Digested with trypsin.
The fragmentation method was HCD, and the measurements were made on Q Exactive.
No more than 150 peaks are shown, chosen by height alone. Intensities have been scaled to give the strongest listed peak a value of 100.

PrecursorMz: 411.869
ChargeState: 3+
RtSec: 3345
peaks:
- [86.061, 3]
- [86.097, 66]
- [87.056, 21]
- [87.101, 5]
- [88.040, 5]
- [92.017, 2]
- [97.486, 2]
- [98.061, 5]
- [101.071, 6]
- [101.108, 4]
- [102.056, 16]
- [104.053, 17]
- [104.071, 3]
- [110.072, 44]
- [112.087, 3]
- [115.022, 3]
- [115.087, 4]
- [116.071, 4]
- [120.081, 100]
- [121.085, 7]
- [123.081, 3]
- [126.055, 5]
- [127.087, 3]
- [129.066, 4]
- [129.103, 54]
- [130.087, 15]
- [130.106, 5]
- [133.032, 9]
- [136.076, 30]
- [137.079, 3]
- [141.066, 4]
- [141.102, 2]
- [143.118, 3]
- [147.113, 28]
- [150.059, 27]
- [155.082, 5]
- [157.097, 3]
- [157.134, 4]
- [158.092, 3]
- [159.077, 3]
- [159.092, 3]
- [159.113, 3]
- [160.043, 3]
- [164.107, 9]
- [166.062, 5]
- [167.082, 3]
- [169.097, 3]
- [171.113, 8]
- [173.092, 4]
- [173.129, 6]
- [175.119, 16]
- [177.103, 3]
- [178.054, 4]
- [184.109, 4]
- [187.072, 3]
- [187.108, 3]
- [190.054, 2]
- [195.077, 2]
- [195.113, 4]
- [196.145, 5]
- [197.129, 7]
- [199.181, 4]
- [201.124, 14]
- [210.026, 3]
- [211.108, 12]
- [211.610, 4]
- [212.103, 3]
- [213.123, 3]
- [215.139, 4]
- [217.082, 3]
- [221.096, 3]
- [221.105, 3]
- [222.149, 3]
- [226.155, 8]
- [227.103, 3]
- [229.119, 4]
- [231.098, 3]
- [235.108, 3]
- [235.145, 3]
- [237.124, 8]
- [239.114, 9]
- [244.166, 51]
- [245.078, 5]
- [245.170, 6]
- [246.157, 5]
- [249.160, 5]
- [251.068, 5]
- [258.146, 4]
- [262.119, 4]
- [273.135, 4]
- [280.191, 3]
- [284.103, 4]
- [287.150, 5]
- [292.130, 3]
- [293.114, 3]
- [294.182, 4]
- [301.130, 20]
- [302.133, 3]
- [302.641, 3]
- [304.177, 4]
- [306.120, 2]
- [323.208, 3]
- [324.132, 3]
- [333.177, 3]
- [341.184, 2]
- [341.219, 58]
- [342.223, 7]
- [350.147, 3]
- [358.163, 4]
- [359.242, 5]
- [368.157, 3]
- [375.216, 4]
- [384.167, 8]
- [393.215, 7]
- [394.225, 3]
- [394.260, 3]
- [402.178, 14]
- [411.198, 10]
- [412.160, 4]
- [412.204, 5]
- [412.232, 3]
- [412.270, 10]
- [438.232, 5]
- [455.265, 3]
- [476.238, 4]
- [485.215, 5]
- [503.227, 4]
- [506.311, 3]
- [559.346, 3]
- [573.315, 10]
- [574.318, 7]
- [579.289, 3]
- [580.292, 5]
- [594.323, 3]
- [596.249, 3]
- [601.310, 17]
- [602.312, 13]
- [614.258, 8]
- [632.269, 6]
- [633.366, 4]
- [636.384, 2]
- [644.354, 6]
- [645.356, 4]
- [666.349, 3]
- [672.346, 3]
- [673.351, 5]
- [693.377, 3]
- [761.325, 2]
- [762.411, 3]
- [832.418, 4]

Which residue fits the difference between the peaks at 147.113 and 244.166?
For a gap of 97.053, the match is proline (P), with residue mass 97.053.

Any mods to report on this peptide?
None to report.

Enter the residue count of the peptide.
Number of residues: 10.

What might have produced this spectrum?
1) TYHTEFNPPK (firm, 99%)

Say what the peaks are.
87.056 = N immonium, 101.108 = K immonium, 102.056 = E immonium, 110.072 = H immonium, 120.081 = F immonium, 121.085 = F immonium M+1, 129.103 = y1-H2O, 130.087 = y1-NH3, 130.106 = y1-H2O M+1, 136.076 = Y immonium, 137.079 = Y immonium M+1, 147.113 = y1, 171.113 = y3^2, 184.109 = int. NP-CO, 195.113 = int. PP, 212.103 = int. NP, 221.105 = int. HT-H2O, 226.155 = y2-H2O, 231.098 = int. TE, 237.124 = a2, 239.114 = int. HT, 244.166 = y2, 245.170 = y2 M+1, 262.119 = int. FN, 273.135 = int. YH-CO, 301.130 = int. YH, 302.133 = int. YH M+1, 323.208 = y3-H2O, 341.219 = y3, 342.223 = y3 M+1, 350.147 = int. HTE-H2O, 368.157 = int. HTE, 384.167 = b3-H2O, 402.178 = b3, 438.232 = y4-NH3, 455.265 = y4, 476.238 = y8-H2O^2, 485.215 = b4-H2O, 503.227 = b4, 614.258 = b5-H2O, 632.269 = b5, 761.325 = b6-H2O, 832.418 = y7